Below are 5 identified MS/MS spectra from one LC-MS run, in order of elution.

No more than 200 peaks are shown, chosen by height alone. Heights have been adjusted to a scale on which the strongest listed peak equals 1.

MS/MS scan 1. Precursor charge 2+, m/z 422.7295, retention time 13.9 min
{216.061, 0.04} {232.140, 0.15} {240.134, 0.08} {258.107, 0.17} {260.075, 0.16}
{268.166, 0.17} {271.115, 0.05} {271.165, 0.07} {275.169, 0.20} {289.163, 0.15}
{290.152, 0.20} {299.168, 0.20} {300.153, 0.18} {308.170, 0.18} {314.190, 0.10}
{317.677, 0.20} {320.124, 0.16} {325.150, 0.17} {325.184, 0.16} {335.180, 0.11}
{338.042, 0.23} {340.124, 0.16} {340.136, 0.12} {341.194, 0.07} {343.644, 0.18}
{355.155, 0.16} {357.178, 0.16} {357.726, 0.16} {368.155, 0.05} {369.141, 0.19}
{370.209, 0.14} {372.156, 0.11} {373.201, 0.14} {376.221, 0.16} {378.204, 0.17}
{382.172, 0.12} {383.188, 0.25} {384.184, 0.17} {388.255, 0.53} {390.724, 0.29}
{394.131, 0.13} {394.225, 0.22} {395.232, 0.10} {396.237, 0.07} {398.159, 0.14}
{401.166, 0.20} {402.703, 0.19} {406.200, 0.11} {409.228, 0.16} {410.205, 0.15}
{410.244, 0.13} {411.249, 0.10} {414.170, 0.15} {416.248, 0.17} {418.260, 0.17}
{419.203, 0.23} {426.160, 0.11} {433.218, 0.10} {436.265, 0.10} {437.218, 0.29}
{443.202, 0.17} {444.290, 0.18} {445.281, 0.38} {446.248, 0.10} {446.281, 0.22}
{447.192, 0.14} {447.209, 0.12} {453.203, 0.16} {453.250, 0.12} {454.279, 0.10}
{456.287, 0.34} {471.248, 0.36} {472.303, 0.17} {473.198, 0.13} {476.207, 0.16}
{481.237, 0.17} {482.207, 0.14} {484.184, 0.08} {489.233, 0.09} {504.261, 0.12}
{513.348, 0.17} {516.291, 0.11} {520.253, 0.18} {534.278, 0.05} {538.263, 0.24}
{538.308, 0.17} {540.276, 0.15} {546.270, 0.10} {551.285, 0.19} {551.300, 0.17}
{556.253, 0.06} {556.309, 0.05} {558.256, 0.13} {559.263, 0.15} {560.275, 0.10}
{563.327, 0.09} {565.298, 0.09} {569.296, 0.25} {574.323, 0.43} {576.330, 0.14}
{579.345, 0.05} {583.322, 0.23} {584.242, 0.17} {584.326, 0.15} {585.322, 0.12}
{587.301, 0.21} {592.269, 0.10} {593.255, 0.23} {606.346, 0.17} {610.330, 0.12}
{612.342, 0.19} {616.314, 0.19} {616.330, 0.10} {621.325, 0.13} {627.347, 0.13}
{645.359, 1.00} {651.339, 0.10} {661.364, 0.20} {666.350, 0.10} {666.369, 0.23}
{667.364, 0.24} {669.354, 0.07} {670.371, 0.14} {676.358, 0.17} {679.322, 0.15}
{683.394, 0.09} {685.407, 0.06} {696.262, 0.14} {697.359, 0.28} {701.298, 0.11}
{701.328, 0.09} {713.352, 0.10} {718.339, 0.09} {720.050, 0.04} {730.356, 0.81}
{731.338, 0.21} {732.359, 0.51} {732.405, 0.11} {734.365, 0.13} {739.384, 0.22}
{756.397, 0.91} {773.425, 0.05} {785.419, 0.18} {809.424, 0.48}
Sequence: AQAEGLGAK (0.99)
Molecular formula: C35H61N11O13; Calculated monoisotopic mass: 843.4450 Da; Precursor error: -0.7 ppm; Matched intensity: 17%; Residues whose order the peaks leave open: G7-K9
Fragment assignments: y3 = 275.169, y4 = 388.255, y5 = 445.281, y6 = 574.323, y7 = 645.359, y8 = 773.425, y6-H2O = 556.309, y7-H2O = 627.347, y8-NH3 = 756.397, y8-H2O++ = 378.204, b4-H2O = 382.172, y5 isotope = 446.281

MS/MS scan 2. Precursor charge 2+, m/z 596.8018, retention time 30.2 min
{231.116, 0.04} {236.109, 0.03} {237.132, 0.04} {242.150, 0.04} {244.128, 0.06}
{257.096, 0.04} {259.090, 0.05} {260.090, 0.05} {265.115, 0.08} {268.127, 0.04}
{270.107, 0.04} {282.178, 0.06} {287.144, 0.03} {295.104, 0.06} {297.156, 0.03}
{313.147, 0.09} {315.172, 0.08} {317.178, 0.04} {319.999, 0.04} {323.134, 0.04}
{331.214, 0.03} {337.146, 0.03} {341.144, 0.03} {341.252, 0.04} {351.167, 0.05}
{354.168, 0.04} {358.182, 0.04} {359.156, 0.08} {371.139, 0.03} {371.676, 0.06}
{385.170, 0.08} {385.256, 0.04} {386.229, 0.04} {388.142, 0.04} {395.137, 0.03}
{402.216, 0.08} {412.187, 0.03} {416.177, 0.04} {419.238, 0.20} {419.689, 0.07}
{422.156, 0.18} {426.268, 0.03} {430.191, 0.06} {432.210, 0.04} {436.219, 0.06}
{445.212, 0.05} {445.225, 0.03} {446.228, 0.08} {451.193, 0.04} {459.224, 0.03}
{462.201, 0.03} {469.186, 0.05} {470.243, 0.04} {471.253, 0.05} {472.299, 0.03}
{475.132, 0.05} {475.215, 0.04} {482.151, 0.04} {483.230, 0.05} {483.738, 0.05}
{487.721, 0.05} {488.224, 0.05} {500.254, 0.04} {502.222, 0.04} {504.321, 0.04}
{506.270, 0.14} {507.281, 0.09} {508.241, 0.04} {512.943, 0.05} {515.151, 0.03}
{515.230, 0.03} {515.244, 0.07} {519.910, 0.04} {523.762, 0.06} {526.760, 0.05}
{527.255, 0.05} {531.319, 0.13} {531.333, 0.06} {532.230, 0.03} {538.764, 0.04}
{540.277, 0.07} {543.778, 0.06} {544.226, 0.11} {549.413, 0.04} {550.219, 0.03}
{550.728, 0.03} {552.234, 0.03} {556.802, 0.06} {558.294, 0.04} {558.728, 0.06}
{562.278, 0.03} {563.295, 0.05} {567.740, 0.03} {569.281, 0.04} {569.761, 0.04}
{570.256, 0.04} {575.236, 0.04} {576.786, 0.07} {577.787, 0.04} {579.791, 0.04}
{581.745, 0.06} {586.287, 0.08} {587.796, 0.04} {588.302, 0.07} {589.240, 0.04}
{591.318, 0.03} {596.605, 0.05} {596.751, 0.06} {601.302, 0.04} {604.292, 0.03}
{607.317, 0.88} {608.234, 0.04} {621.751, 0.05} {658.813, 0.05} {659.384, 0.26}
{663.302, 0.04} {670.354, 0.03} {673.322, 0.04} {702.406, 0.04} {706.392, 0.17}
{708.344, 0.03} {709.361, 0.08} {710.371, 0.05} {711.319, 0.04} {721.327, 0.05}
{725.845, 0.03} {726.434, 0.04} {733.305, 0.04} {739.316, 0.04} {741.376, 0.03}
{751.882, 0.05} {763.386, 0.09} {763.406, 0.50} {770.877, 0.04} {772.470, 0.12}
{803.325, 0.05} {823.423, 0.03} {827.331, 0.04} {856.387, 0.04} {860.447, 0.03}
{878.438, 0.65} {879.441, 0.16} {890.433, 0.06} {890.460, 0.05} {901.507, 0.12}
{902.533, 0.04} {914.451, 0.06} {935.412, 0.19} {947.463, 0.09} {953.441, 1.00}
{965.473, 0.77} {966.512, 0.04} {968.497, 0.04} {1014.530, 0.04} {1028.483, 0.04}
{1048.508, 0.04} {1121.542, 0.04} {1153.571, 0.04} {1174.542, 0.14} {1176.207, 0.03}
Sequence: AGVSDGVTSPFR (0.99)
Molecular formula: C51H81N15O18; Calculated monoisotopic mass: 1191.5884 Da; Precursor error: +0.5 ppm; Matched intensity: 35%; Residues whose order the peaks leave open: G2-V3, P10-R12
Fragment assignments: y3 = 419.238, y4 = 506.270, y5 = 607.317, y6 = 706.392, y7 = 763.406, y8 = 878.438, y9 = 965.473, y9++ = 483.230, y11 = 1121.542, b4 = 315.172, b5 = 430.191, b7 = 586.287, y3-NH3 = 402.216, y9-H2O = 947.463, y10-H2O++ = 523.762, b4-H2O = 297.156, b5-H2O = 412.187, p-H2O++ = 587.796, internal GVS = 244.128, internal GVSD = 359.156, y8 isotope = 879.441
Another precursor seems to contribute: YEELQVTVGR [z=2] - b3 = 422.156, y5 = 531.319, y6 = 659.384, y8 = 901.507

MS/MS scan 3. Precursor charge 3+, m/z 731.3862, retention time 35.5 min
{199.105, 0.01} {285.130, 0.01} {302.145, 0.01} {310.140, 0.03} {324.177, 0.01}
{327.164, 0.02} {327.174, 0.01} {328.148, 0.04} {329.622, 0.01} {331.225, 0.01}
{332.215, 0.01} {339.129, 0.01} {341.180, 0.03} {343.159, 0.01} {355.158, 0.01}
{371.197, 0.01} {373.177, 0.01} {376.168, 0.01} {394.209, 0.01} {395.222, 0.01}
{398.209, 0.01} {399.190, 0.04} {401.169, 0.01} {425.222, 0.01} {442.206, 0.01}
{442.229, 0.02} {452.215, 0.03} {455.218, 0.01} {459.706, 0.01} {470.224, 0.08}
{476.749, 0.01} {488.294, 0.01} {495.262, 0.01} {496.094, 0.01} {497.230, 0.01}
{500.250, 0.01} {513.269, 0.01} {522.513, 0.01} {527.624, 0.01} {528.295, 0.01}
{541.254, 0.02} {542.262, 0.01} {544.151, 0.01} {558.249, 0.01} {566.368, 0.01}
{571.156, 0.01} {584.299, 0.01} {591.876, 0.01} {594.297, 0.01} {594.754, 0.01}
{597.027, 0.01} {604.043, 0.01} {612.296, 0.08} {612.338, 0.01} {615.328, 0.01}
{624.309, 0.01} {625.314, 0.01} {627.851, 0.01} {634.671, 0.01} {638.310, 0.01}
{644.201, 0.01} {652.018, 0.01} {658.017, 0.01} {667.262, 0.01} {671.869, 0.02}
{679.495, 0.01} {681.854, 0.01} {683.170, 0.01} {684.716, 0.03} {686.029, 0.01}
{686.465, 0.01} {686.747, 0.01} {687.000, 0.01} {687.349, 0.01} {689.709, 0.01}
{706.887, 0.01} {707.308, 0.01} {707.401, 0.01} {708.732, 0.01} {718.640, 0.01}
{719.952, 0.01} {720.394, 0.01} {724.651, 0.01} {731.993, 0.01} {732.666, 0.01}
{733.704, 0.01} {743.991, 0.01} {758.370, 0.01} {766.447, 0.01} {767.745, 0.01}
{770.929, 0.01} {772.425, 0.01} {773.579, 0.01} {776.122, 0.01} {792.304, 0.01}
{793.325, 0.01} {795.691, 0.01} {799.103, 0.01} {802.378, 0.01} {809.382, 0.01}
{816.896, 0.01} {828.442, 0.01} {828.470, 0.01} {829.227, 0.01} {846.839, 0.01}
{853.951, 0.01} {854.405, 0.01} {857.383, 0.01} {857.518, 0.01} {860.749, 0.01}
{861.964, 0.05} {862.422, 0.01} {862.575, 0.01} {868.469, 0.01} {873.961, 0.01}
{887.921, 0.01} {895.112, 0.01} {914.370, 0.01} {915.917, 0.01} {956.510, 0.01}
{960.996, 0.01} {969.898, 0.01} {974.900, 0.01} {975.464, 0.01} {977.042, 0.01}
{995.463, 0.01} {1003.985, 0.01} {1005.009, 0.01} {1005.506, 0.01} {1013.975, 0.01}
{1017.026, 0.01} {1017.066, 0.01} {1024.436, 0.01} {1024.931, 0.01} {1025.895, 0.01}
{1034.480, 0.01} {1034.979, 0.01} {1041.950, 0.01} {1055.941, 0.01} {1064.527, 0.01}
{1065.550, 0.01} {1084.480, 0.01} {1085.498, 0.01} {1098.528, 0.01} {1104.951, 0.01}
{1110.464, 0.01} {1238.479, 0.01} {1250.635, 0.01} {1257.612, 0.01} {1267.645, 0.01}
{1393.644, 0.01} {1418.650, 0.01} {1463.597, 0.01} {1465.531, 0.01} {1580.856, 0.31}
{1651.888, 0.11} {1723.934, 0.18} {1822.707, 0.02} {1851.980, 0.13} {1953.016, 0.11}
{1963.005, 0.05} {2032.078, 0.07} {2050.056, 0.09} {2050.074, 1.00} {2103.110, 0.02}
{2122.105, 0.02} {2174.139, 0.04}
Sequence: AAPTEAAPAASGPLPTPVFDRR (0.90)
Molecular formula: C97H154N28O30; Calculated monoisotopic mass: 2191.1386 Da; Precursor error: -0.8 ppm; Matched intensity: 66%; Residues whose order the peaks leave open: P8-A9, A10-S11, P13-T16, P17-D20
Fragment assignments: y2 = 331.225, y6++ = 395.222, y11++ = 627.851, y13++ = 706.887, y15 = 1580.856, y16 = 1651.888, y17++ = 861.964, y18 = 1851.980, y19 = 1953.016, y20 = 2050.074, b4 = 341.180, b5 = 470.224, b6 = 541.254, b7 = 612.296, b12 = 995.463, y20-H2O = 2032.078, y20-NH3++ = 1017.026, y21-H2O = 2103.110, b5-H2O = 452.215, b7-H2O = 594.297, a5 = 442.229, a6 = 513.269, a7 = 584.299, internal PTE-H2O = 310.140, internal PAAS = 327.164, internal PTE = 328.148, internal APTE = 399.190, internal PVFDR = 615.328, b6 isotope = 542.262

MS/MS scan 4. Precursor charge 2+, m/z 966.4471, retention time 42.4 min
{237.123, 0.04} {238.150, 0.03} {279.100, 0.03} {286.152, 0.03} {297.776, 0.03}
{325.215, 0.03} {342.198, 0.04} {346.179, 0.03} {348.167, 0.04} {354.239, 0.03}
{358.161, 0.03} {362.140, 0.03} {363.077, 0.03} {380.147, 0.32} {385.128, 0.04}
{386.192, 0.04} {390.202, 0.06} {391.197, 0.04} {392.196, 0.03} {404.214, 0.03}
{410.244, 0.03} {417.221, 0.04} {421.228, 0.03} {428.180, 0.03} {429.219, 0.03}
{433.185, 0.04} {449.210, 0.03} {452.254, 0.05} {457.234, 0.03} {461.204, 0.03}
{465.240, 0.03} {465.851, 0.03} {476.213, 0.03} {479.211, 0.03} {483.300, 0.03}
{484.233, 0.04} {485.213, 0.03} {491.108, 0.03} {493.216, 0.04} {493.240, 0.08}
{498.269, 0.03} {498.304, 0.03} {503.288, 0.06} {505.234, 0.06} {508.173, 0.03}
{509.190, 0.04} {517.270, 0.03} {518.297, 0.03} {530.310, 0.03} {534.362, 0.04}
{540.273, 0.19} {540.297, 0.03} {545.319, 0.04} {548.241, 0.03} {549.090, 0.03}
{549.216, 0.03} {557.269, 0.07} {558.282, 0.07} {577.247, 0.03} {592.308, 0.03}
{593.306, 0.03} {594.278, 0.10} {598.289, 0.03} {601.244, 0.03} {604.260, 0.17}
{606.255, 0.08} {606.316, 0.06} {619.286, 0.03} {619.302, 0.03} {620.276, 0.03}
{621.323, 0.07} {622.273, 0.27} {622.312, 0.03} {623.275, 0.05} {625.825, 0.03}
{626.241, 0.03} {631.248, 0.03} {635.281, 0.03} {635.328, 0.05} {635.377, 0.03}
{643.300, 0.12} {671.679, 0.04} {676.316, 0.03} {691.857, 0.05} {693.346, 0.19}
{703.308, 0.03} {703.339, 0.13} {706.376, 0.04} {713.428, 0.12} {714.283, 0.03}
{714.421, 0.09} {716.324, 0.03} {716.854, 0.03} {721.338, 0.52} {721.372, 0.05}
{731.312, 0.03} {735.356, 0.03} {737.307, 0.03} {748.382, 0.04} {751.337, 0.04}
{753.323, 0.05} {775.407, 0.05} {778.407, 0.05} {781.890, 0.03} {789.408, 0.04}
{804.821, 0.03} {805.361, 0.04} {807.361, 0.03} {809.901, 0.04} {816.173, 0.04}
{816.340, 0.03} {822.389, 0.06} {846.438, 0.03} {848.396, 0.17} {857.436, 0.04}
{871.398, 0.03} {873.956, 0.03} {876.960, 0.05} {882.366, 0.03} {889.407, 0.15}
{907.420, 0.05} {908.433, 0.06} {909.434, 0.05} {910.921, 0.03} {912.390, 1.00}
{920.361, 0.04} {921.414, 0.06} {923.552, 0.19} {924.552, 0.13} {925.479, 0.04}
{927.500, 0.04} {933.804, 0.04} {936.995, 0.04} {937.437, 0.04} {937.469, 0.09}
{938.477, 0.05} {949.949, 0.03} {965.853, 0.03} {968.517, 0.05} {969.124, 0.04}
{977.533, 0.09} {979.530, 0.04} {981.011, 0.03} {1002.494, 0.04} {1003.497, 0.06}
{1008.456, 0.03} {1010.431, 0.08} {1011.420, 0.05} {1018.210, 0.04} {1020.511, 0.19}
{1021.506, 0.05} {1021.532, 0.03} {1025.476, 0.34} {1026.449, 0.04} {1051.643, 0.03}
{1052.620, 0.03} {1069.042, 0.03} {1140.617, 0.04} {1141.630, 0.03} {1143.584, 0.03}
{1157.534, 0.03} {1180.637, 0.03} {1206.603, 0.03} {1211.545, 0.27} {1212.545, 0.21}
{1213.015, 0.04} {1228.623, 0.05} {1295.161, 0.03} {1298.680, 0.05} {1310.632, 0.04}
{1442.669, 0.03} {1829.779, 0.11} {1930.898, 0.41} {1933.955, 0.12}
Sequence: TYDLEVWLPSQDM[+15.9949]YR (0.90)
Molecular formula: C87H126N20O28S; Calculated monoisotopic mass: 1930.8771 Da; Precursor error: +1.3 ppm; Matched intensity: 40%; Residues whose order the peaks leave open: T1-D3, L4-E5, P9-D12, M13-R15
Fragment assignments: y3 = 485.213, y7 = 912.390, y8 = 1025.476, y9 = 1211.545, y10 = 1310.632, b3 = 380.147, b5 = 622.273, b6 = 721.338, b7 = 907.420, b8 = 1020.511, y6-CH4SO = 751.337, y7-CH4SO = 848.396, y8-NH3 = 1008.456, b3-H2O = 362.140, b5-H2O = 604.260, b6-H2O = 703.339, b7-H2O = 889.407, b8-H2O = 1002.494, a2 = 237.123, a5 = 594.278, a6 = 693.346, internal YD = 279.100, internal DLE = 358.161, internal PSQD = 428.180, internal DLEV = 457.234, b5 isotope = 623.275, b8 isotope = 1021.506, y9 isotope = 1212.545
Another precursor seems to contribute: DAYQQFEQPLPLLDQK [z=2] - y3 = 390.202, b5 = 606.255, b6 = 753.323, b7 = 882.366, y8 = 923.552

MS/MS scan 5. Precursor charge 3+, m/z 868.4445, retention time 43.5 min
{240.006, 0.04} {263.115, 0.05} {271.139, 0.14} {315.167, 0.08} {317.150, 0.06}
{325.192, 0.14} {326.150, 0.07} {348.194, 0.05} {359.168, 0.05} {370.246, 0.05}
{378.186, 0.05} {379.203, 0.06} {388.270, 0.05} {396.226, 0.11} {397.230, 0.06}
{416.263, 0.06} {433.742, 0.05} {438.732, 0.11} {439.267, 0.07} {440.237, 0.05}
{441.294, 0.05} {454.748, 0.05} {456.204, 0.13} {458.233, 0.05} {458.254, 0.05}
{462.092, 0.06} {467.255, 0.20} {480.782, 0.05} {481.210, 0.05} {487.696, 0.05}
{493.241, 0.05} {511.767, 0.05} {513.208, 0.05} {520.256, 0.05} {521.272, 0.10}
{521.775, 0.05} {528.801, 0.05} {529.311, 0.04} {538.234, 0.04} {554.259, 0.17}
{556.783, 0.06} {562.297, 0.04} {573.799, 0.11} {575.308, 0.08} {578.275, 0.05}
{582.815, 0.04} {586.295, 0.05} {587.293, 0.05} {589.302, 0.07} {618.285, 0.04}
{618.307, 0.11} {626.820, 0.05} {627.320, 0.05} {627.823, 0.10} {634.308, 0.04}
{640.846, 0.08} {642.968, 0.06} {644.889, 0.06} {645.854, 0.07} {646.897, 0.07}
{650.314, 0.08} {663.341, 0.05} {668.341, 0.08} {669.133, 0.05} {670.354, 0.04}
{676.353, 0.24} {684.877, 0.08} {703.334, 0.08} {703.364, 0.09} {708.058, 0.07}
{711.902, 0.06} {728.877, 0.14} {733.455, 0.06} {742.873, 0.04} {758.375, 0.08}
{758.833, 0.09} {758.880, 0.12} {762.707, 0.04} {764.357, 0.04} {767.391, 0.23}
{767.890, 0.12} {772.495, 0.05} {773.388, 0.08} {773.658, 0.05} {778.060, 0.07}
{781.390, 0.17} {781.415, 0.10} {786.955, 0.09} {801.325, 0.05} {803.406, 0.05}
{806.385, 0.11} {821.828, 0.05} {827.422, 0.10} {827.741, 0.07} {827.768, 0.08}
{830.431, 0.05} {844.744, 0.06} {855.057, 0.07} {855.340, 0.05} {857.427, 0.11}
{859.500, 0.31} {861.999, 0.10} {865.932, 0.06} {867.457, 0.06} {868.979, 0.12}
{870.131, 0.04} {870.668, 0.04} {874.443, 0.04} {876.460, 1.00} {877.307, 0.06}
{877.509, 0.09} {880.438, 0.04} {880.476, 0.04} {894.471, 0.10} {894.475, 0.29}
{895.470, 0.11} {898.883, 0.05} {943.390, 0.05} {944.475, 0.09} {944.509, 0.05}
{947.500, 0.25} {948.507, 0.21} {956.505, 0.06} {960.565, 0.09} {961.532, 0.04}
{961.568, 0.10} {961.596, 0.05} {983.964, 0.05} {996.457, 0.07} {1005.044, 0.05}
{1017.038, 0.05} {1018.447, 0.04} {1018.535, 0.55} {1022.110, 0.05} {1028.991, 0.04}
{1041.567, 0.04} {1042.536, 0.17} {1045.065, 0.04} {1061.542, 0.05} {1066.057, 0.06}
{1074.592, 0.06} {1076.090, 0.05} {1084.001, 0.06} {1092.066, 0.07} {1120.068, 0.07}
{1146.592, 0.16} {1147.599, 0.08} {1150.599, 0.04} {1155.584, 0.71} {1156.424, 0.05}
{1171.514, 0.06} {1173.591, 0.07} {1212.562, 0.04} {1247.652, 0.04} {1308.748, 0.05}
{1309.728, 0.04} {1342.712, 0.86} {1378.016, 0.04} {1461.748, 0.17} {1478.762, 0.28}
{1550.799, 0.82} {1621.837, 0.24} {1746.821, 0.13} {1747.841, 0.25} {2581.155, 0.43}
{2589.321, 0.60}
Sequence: [+42.0106]-M[+15.9949]NQEVLNIFNPVQAAPTFDQIR (0.90)
Molecular formula: C115H179N31O36S; Calculated monoisotopic mass: 2602.2850 Da; Precursor error: +10.2 ppm; Matched intensity: 22%; Residues whose order the peaks leave open: M1-N2, Q3-F9, P11-V12, P16-D19, Q20-R22
Fragment assignments: y3 = 416.263, y7 = 876.460, y7++ = 438.732, y8 = 947.500, y9 = 1018.535, y10 = 1146.592, y10++ = 573.799, y12 = 1342.712, y13++ = 728.877, y20++ = 1150.599, y12-NH3++ = 663.341, internal QAA = 271.139, internal PVQA = 396.226, internal PVQA isotope = 397.230, y8 isotope = 948.507, y10 isotope = 1147.599

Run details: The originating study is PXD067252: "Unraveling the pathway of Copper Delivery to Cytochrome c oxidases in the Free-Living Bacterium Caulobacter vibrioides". The sample was obtained from Caulobacter vibrioides NA1000. Recorded for this sample: strain: NA1000; material: whole cells. Peptides were produced with trypsin as the protease. Measurements were performed with timsTOF Pro as the instrument.